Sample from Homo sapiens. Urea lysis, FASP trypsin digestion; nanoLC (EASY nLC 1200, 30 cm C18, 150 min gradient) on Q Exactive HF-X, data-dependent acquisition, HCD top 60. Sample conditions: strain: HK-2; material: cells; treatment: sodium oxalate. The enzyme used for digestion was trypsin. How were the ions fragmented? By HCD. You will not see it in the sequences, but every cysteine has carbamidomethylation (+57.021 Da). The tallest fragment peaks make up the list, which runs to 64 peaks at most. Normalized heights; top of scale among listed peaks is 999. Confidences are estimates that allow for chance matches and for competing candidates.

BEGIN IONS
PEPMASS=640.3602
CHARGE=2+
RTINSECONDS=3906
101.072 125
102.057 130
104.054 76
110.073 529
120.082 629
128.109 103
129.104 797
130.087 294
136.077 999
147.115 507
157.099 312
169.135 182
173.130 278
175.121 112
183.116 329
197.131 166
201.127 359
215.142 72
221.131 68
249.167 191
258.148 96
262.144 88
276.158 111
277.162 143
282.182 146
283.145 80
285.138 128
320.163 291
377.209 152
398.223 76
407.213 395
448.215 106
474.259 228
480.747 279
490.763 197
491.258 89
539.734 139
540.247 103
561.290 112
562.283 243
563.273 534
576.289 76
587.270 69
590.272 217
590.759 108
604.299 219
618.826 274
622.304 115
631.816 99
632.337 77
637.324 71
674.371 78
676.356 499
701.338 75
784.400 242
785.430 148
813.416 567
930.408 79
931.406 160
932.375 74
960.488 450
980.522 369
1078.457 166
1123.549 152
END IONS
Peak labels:
mz,ion
147.115,y1
276.158,y2
377.209,y3
474.259,y4
637.324,y5
784.400,y6
980.522,y8
490.763,y8++
201.127,b2
129.104,y1-H2O
130.087,y1-NH3
258.148,y2-H2O
183.116,b2-H2O
282.182,b3-H2O
173.130,a2
102.057,Imm-E
120.082,Imm-F
136.077,Imm-Y
Sequence: VTVPVFYPTEK, very high, 99%
Bond coverage: 8 of 10 | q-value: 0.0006